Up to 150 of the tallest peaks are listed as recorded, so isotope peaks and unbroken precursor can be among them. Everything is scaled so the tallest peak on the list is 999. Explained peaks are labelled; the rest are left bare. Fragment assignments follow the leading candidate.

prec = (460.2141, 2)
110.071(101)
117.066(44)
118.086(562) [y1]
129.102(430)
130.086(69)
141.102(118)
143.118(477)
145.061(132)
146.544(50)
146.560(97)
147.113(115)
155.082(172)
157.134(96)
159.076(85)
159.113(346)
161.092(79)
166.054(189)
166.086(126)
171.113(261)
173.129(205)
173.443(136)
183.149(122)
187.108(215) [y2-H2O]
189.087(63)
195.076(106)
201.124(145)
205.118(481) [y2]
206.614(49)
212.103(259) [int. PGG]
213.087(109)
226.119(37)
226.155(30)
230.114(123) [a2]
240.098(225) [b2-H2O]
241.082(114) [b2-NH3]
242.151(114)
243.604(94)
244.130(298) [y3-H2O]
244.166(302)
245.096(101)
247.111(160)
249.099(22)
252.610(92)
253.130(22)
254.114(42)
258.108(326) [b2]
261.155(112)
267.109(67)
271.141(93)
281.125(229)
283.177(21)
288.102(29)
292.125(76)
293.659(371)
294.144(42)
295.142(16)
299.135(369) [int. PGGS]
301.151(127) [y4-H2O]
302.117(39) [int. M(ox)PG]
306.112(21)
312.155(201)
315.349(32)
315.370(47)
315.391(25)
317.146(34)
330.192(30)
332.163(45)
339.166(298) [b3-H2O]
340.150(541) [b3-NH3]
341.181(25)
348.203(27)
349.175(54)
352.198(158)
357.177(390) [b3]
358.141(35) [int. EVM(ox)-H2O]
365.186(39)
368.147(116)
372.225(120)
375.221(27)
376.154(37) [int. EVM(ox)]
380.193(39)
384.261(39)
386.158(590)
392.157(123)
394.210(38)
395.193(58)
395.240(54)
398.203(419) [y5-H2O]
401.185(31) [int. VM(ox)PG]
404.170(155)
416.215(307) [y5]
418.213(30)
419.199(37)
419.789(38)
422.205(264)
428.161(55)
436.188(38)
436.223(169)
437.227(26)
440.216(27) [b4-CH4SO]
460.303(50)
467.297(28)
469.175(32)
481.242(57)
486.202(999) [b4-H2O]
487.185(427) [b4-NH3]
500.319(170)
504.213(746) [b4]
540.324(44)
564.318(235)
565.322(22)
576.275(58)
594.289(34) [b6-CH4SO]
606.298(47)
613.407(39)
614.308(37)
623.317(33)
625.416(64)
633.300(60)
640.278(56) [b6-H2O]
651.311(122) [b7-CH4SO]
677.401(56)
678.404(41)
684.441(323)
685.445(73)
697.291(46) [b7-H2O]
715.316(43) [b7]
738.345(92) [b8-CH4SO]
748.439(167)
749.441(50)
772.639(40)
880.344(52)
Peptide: QEVM(ox)PGGSV
Confidence in the match: very high, 99%
Runners-up: none
PTMs: oxidation on M4 | Monoisotopic mass: 918.4117 Da | Share of listed intensity explained: 43% | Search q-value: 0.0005 | Protein: Receptor-type tyrosine-protein phosphatase F (PTPRF, P10586) | Species: Homo sapiens | Neutral mass: 918.414 Da | Order not shown by the fragments: Q1-E2, P5-G7

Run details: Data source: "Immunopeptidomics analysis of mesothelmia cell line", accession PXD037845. Source organism: Homo sapiens. The experiment did not involve protease digestion of the sample. Measured on Orbitrap Fusion.